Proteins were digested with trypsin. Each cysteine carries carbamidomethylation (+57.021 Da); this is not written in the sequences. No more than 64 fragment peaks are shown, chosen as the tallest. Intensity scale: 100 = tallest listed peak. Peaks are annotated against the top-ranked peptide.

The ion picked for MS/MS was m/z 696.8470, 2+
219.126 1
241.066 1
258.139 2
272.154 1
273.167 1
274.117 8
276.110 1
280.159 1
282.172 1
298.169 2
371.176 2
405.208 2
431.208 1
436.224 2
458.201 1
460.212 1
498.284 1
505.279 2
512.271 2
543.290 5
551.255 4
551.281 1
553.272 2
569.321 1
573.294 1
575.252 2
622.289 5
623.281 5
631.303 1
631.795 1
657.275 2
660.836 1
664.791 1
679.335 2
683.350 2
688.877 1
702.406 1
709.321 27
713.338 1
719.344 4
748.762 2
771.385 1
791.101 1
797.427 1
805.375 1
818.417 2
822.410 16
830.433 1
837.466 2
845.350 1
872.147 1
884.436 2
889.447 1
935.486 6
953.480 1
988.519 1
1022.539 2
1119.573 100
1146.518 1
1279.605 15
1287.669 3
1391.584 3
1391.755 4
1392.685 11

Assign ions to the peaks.
m/z 436.224: y3 +FNR
m/z 551.255: y4 +D
m/z 622.289: y5 +A
m/z 709.321: y6 +S
m/z 822.410: y7 +L
m/z 935.486: y8 +I
m/z 1022.539: y9 +S
m/z 1119.573: y10 +P
m/z 1279.605: y11 +C
m/z 274.117: b2 +LC
m/z 371.176: b3 +P
m/z 458.201: b4 +S
m/z 805.375: y7-17
m/z 551.281: y10-18^2
m/z 631.303: y11-18^2
m/z 631.795: y11-17^2
m/z 553.272: b5-18
m/z 1392.685: prec

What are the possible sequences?
LCPSILSADFNR, 99%
Further peaks fit a co-eluting peptide: TVGFVAVGPEGGFR, 2+, precursor 696.86. Ions: b4 405.208, y7 719.344, y9 889.447, y10 988.519